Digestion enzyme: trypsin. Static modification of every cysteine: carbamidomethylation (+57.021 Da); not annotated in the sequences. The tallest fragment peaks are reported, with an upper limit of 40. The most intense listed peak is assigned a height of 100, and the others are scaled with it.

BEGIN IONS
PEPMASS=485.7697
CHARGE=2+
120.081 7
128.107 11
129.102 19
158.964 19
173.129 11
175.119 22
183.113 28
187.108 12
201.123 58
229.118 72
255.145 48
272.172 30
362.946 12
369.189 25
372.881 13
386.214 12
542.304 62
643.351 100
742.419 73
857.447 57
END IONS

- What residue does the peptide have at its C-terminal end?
  R, that is, arginine.

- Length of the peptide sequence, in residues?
  Number of residues: 9.

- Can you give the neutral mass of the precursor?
  The calculation (m/z − 1.00728) × 2 returns 969.525 Da.

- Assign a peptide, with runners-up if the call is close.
  IDVTGVNPR
Confidence: secure

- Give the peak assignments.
  175.12: y1
201.12: a2
229.12: b2
255.15: y2-NH3
272.17: y2
369.19: y3-NH3
386.21: y3
542.30: y5
643.35: y6
742.42: y7
857.45: y8